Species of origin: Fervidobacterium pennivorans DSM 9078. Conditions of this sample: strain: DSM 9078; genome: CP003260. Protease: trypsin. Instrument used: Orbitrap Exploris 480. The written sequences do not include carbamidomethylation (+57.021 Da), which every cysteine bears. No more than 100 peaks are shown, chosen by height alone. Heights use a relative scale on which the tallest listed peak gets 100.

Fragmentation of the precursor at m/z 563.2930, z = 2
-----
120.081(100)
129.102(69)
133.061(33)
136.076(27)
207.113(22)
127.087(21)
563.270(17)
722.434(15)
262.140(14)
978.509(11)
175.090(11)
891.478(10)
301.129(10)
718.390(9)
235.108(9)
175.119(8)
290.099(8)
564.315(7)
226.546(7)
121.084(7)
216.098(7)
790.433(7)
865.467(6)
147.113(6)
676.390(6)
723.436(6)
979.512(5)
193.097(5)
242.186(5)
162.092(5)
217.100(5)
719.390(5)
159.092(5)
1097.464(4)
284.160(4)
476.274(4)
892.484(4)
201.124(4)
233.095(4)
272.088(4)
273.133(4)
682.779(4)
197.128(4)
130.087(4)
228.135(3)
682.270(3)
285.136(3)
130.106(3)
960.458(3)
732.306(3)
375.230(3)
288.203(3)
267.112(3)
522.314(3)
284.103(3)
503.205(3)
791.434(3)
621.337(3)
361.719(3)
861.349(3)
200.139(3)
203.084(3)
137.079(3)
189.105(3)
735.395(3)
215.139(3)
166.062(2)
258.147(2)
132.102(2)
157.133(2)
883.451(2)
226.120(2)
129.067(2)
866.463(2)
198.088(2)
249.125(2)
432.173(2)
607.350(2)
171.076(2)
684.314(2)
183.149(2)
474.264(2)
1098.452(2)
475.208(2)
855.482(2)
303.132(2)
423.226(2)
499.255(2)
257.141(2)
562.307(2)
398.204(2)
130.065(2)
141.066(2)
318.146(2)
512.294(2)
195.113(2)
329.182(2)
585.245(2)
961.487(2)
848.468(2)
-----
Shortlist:
  FSTNLSTLKD (prob. 0.98)
Formula: C49H80N12O18
Organism: Fervidobacterium pennivorans
Measured neutral mass: 1124.571 Da
Interpreted peaks: F immonium = 120.081 | F immonium M+1 = 121.084 | a2 = 207.113 | b2 = 235.108 | y2 = 262.140 | internal STN = 303.132 | b3-H2O = 318.146 | internal TNL = 329.182 | y4 = 476.274 | y6 = 676.390 | y7 = 790.433 | y7 M+1 = 791.434 | y8 = 891.478 | y8 M+1 = 892.484 | y9-NH3 = 961.487 | y9 = 978.509 | y9 M+1 = 979.512